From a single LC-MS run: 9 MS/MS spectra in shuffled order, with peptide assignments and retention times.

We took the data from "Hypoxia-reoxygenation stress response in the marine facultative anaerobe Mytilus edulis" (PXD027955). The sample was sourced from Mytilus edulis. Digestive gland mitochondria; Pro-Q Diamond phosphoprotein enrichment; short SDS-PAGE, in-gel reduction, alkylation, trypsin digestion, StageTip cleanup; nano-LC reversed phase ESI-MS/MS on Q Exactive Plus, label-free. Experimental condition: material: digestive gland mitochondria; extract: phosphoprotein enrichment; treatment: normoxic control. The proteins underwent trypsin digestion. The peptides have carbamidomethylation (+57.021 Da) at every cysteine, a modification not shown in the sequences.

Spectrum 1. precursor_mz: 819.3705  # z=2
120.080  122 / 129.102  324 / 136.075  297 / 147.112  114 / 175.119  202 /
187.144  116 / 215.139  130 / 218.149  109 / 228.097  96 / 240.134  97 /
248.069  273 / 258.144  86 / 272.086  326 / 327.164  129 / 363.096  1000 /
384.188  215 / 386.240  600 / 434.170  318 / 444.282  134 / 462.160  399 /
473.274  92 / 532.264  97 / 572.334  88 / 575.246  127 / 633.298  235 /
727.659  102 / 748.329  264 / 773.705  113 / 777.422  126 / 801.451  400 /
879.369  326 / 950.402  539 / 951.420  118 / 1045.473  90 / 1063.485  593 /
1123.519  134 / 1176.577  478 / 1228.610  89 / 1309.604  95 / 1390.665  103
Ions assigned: y1-18 at 129.102 | y1 at 147.112 | y2 at 218.149 | int PAA at 240.134 | b2 at 248.069 | int SPAA at 327.164 | b3 at 363.096 | y4 at 386.240 | a4 at 434.170 | b4 at 462.160 | y5 at 473.274 | b5 at 575.246 | y6 at 633.298 | y7 at 748.329 | y8 at 879.369 | y9 at 950.402 | y10-18 at 1045.473 | y10 at 1063.485 | y11 at 1176.577 | y13 at 1390.665
Match: SCDVILAMDCSPAAK (confidence 99%)
Elution time: 83.3 minutes

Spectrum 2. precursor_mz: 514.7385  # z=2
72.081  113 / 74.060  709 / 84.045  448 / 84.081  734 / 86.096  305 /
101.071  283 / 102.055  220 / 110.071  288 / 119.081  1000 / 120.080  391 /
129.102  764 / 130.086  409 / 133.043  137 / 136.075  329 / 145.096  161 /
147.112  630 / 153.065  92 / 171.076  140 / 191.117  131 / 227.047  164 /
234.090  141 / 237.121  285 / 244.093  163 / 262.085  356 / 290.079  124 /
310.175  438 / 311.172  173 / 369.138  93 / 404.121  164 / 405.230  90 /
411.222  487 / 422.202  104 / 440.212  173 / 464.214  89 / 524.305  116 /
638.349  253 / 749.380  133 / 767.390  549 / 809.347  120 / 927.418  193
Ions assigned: a1 at 74.060 | imm(E-18) at 84.045 | imm(K-17) at 84.081 | imm(L/I) at 86.096 | imm(E) at 102.055 | y1-18 at 129.102 | y1-17 at 130.086 | imm(C(cam)) at 133.043 | imm(Y) at 136.075 | y1 at 147.112 | a2 at 234.090 | int EN at 244.093 | b2 at 262.085 | int CE at 290.079 | y2 at 310.175 | int CEN at 404.121 | y3 at 411.222 | y7^2 at 464.214 | y4 at 524.305 | y5 at 638.349 | y6-18 at 749.380 | y6 at 767.390 | y7 at 927.418
Match: TCENITYK (confidence 99%)
Elution time: 27.8 minutes

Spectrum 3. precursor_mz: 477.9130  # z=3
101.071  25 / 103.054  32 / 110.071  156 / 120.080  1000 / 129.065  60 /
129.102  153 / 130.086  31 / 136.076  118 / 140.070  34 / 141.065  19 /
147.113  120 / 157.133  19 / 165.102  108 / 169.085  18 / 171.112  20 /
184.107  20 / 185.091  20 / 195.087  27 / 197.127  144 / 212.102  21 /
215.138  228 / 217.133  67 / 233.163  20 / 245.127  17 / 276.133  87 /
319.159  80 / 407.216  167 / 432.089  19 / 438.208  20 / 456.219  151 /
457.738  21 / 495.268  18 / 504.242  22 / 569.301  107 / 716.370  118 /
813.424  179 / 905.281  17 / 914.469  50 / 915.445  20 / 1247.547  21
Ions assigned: imm(Q) at 101.071 | imm(H) at 110.071 | imm(F) at 120.080 | y1-18 at 129.102 | y1-17 at 130.086 | y1 at 147.113 | int HG at 195.087 | a2 at 215.138 | int PF-28 at 217.133 | int PF at 245.127 | int FQ at 276.133 | y3 at 319.159 | y7^2 at 407.216 | y4-18 at 438.208 | y4 at 456.219 | y8^2 at 457.738 | int PFLH at 495.268 | y5 at 569.301 | y7 at 813.424 | y8 at 914.469
Match: ELFQTPFLHGDK (confidence 99%)
Elution time: 93.9 minutes

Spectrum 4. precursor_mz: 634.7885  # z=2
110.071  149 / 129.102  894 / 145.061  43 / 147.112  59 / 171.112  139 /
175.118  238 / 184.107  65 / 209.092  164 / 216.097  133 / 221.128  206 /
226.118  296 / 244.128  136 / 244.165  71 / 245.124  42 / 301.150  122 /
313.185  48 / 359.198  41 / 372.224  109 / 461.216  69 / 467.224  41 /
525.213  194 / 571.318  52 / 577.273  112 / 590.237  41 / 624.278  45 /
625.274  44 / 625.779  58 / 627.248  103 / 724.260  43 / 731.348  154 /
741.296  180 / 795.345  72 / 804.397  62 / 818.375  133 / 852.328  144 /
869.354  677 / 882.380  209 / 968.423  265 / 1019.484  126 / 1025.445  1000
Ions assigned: y1 at 175.118 | b2-18 at 226.118 | b2 at 244.128 | b3 at 301.150 | y3 at 467.224 | y9^2 at 577.273 | parent-18^2 at 625.779 | y4 at 627.248 | y5 at 741.296 | y6-17 at 852.328 | y6 at 869.354 | y7 at 968.423 | y8 at 1025.445
Match: DKGVQNCYER (confidence 99%)
Elution time: 19.3 minutes

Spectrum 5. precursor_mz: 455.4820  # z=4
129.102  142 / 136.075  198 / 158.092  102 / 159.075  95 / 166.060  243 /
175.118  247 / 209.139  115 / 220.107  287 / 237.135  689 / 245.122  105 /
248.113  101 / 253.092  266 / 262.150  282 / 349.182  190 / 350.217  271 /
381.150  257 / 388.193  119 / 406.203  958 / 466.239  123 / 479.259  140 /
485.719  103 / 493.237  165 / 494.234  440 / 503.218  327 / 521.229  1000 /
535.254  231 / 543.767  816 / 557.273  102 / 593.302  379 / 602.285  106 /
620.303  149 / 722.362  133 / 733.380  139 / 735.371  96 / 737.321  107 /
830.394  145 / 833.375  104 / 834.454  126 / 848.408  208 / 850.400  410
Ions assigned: y1-17 at 158.092 | y1 at 175.118 | a2 at 209.139 | b2 at 237.135 | y2-17 at 245.122 | int HD at 253.092 | y2 at 262.150 | y3 at 349.182 | b3 at 350.217 | int GAHD at 381.150 | y4-18 at 388.193 | y4 at 406.203 | b4 at 479.259 | y9^2 at 493.237 | int HLEN at 494.234 | y5-18 at 503.218 | y5 at 521.229 | b10-17^2 at 535.254 | b10^2 at 543.767 | b5 at 593.302 | y6-18 at 602.285 | y6 at 620.303 | y7 at 733.380 | y8-18 at 830.394 | y8 at 848.408
Match: VHLENLGAHDIVDGSSR (confidence 99%)
Elution time: 64.5 minutes

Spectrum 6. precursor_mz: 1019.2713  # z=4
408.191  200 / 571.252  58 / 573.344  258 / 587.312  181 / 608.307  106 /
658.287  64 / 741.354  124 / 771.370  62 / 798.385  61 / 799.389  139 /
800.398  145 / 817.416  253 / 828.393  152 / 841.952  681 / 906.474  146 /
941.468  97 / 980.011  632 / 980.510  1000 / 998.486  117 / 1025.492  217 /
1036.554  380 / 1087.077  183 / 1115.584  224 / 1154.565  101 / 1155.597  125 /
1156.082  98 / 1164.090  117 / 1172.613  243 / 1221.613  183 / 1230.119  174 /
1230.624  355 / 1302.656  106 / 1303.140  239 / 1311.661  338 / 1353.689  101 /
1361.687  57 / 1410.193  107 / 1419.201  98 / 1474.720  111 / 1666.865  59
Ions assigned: int PFY at 408.191 | int PFYY at 571.252 | y4 at 573.344 | y9^2 at 587.312 | b5 at 608.307 | int PFYYGL at 741.354 | b6 at 771.370 | y6-17 at 800.398 | y6 at 817.416 | b7 at 828.393 | y14^2 at 841.952 | y15^2 at 906.474 | b8 at 941.468 | y16^2 at 980.011 | y16^2 iso1 at 980.510 | b9 at 998.486 | y17^2 at 1036.554 | y18^2 at 1087.077 | y19^2 at 1115.584 | y9-18 at 1155.597 | y20-17^2 at 1164.090 | y20^2 at 1172.613 | b11-18 at 1221.613 | y21^2 at 1230.119 | y21^2 iso1 at 1230.624 | y22-18^2 at 1302.656 | y22-17^2 at 1303.140 | y22^2 at 1311.661 | b12 at 1353.689
Match: ISPFYYGLGIQNVYDNGTIFEPAILDIKDEDLRER (confidence 99%)
Elution time: 146.1 minutes

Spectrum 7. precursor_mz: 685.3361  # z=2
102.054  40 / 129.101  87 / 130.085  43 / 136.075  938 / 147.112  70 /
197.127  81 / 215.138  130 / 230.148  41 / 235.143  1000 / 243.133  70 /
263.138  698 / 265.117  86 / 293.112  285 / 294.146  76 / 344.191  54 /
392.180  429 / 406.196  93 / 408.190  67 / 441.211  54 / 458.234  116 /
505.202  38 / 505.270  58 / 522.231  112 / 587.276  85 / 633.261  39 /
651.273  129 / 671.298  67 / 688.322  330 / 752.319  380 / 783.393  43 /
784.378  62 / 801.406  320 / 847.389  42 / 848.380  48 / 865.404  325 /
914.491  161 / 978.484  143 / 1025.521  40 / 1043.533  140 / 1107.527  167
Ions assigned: imm(E) at 102.054 | y1-18 at 129.101 | y1-17 at 130.085 | imm(Y) at 136.075 | y1 at 147.112 | int LT-18 at 197.127 | int LT at 215.138 | y2-64 at 230.148 | a2 at 235.143 | int EI at 243.133 | b2 at 263.138 | int YE-28 at 265.117 | int YE at 293.112 | y2 at 294.146 | y3-64 at 344.191 | b3 at 392.180 | int YEI at 406.196 | y3 at 408.190 | y4-64 at 458.234 | y4-17 at 505.202 | y4 at 522.231 | y5-64 at 587.276 | y5-18 at 633.261 | y5 at 651.273 | y6-64 at 688.322 | y6 at 752.319 | y7-64 at 801.406 | y7-18 at 847.389 | y7-17 at 848.380 | y7 at 865.404 | y8-64 at 914.491 | y8 at 978.484 | y9-64 at 1043.533 | y9 at 1107.527
Match: VYEILTENNM[Oxidation]K (confidence 99%)
Elution time: 65.6 minutes

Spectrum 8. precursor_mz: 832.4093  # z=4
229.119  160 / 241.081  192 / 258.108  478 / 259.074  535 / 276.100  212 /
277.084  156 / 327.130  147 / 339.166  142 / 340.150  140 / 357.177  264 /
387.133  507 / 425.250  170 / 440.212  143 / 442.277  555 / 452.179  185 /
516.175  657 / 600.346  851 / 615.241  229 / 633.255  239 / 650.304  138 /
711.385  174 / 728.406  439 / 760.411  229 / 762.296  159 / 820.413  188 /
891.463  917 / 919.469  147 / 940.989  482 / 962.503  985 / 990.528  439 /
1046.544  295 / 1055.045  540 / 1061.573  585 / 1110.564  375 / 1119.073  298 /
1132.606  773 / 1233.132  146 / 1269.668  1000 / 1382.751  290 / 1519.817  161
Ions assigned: int EV at 229.119 | int QE at 258.108 | b2-18 at 259.074 | int M[Oxidation]Q at 276.100 | b2 at 277.084 | int QEV-18 at 339.166 | int QEV at 357.177 | b3-18 at 387.133 | y4-17 at 425.250 | y4 at 442.277 | b4-18 at 516.175 | y6 at 600.346 | b5-18 at 615.241 | b5 at 633.255 | y7-17 at 711.385 | y7 at 728.406 | y14^2 at 760.411 | b6 at 762.296 | y8 at 891.463 | y17^2 at 940.989 | y9 at 962.503 | y18^2 at 990.528 | y19^2 at 1055.045 | y10 at 1061.573 | y20-17^2 at 1110.564 | y20^2 at 1119.073 | y11 at 1132.606 | y12 at 1269.668 | y13 at 1382.751 | y14 at 1519.817
Match: EM[Oxidation]QEVETNLQEVVFDHLHAVAYQGTPLGR (confidence 99%)
Elution time: 133.7 minutes

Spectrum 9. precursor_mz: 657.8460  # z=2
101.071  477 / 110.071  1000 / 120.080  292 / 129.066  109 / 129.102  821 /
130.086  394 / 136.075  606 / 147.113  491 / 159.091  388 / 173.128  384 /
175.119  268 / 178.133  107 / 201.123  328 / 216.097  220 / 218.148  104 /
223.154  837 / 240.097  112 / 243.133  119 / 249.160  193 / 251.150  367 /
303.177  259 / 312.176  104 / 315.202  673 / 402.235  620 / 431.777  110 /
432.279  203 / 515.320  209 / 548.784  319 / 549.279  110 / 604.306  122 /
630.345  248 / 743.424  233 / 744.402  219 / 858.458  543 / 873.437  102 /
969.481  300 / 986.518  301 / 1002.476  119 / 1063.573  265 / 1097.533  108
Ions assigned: imm(Q) at 101.071 | y1-18 at 129.102 | y1-17 at 130.086 | y1 at 147.113 | a2 at 173.128 | b2 at 201.123 | int SQ at 216.097 | y2 at 218.148 | y3 at 315.202 | y4 at 402.235 | y5 at 515.320 | y10-18^2 at 548.784 | y10-17^2 at 549.279 | y6 at 630.345 | y7 at 743.424 | y8 at 858.458 | y9-17 at 969.481 | y9 at 986.518 | b10 at 1097.533
Match: LSQQDLDISPAK (confidence 99%)
Elution time: 69.5 minutes